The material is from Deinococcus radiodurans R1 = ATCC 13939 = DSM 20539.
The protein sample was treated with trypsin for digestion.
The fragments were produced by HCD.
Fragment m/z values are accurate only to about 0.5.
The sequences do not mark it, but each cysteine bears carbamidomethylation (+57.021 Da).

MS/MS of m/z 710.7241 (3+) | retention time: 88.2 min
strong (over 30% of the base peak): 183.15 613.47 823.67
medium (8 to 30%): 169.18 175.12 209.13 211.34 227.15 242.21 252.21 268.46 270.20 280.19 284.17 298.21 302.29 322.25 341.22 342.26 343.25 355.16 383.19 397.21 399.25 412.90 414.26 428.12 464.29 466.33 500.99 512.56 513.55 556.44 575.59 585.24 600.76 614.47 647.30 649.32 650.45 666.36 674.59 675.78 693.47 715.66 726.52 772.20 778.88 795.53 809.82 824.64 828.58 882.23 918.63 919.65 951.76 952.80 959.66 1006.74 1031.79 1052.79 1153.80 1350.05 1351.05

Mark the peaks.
{"y1": 175.12, "y3": 343.25, "y4": 414.26, "y6": 556.44, "y7": 613.47, "y8": 726.52, "y11": 951.76, "y12": 1052.79, "y13": 1153.80, "y15": 1350.05, "b3": 302.29, "b4": 399.25, "b5": 512.56, "b2-H2O": 227.15, "b3-H2O": 284.17, "b10-H2O": 959.66, "y9 or b18++": 823.67, "y7 iso1": 614.47, "y11 iso1": 952.80, "y15 iso1": 1351.05}

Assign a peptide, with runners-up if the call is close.
[Acetyl]-TTGPIPTAPVTTGAPLGAAAAPR
Certainty: almost certain

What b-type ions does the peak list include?
b3, b4 and b5.